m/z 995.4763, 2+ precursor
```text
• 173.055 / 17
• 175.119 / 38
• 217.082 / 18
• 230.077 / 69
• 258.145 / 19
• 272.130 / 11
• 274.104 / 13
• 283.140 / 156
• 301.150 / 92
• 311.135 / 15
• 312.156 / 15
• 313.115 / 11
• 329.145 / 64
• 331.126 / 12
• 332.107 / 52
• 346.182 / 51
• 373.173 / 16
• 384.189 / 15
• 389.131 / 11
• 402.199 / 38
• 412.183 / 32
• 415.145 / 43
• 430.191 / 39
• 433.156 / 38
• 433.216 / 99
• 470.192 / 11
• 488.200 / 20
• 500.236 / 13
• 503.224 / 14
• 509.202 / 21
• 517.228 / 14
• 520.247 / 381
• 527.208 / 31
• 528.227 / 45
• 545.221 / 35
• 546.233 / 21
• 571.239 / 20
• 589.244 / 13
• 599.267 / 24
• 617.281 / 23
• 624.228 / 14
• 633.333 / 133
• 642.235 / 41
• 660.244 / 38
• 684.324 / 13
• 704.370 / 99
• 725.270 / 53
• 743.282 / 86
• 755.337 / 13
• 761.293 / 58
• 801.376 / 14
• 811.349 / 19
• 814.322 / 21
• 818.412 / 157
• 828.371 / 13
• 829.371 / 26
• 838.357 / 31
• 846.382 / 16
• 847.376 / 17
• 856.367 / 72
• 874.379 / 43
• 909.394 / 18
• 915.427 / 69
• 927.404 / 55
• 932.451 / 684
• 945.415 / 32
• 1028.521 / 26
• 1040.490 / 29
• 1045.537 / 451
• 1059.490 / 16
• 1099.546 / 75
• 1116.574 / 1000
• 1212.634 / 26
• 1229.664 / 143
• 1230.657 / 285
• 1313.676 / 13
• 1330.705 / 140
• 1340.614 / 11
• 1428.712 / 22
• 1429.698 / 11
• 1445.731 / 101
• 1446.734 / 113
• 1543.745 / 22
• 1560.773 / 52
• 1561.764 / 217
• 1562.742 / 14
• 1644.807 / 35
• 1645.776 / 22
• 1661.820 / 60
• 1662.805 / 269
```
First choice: GDGVTDDTIAINNAISSGNR
Confidence: 99%
PTMs: none
Formula: C79H132N26O34
Calculated monoisotopic mass: 1988.9399 Da
Bonds covered: 17 of 19
Residues whose order the peaks leave open: G1-D2, G18-N19
Assigned peaks: y(11) (1116.574), y(9) (932.451), y(10) (1045.537), y(5) (520.247), y(8) (818.412), y(12) (1229.664), y(13) (1330.705), y(6) (633.333), y(14) iso1 (1446.734), y(14) (1445.731), y(7) (704.370), y(4) (433.216), a(4) (301.150), b(8)-18 (743.282), y(11)-17 (1099.546), b(9)-18 (856.367), b(3) (230.077), y(9)-17 (915.427), b(4) (329.145), y(16) (1661.820), b(8) (761.293), b(10)-18 (927.404), int(TDD) (332.107), y(15) (1560.773), y(3) (346.182), b(9) (874.379), b(7)-18 (642.235), b(5) (430.191), b(7) (660.244), int(TDDT) (433.156), y(1) (175.119), a(5) (402.199), b(6) (545.221), b(5)-18 (412.183), b(10) (945.415), b(6)-18 (527.208), b(11)-18 (1040.490), y(10)-17 (1028.521), y(12)-17 (1212.634), y(14)-17 (1428.712), y(15)-17 (1543.745), int(GVT) (258.145), int(TD) (217.082), b(2) (173.055), a(9) (846.382), int(DGVT) (373.173), b(4)-18 (311.135), a(6) (517.228), y(5)-17 (503.224), y(8)-17 (801.376), y(13)-17 (1313.676)

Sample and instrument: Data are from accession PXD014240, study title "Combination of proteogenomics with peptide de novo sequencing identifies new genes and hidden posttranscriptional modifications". Species sampled: Sordaria macrospora. Digestion was done with trypsin.